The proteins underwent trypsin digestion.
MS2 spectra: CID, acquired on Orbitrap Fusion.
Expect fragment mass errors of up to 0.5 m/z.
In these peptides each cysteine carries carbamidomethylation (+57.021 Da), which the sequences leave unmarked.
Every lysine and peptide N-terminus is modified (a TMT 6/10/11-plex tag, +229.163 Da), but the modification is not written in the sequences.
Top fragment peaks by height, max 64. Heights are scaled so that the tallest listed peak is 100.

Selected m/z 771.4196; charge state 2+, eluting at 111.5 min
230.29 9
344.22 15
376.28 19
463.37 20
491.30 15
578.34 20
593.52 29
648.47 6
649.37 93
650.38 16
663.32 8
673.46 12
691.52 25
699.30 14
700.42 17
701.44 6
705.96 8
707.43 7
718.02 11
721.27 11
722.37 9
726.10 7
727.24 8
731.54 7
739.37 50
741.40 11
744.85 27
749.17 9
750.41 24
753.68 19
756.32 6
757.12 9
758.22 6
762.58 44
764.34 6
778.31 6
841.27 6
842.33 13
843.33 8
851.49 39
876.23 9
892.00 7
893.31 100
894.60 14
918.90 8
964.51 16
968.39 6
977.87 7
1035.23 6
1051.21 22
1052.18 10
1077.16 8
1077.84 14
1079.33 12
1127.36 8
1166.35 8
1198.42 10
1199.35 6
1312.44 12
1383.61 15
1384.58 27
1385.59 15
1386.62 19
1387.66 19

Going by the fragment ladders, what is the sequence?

The precursor, m/z 771.4196 with charge state 2+, has neutral mass 1540.825 Da.

y-ion ladder, read starting at the C-terminus, from H2O plus a proton (19.018):
y1 376.28: +357.26 = K(+229.16)
y2 463.37: +87.09 = S
y3 649.37: +186.00 = W
y4 764.34: +114.97 = D
y5 851.49: +87.15 = S
y6 964.51: +113.02 = L/I
The whole peptide (MH+) lies 577.32 above the last y ion, matching a stretch of undetermined residues

The b ladder begins at 1.007 (a proton) and is read from the N-terminus:
b1 344.22: +343.21 = N with the terminal +229.16
b2 491.30: +147.08 = F
b3 578.34: +87.04 = S
b4 691.52: +113.18 = L/I
b5 778.31: +86.79 = S
b6 893.31: +115.00 = D
Spacing between the final b ion and MH+ minus water: 630.51 = a stretch of undetermined residues

The peptide in the match is NFSISDWSK, at 1540.829 Da by calculation. The masses do not tell L from I, so that choice is not read from the ladders.

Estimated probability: 0.99
Fragment matches:
344.22	b1
376.28	y1
463.37	y2
491.30	b2
578.34	b3
649.37	y3
650.38	y3 13C
673.46	b4-H2O
691.52	b4
750.41	a5
762.58	precursor-H2O++
764.34	y4
778.31	b5
851.49	y5
893.31	b6
964.51	y6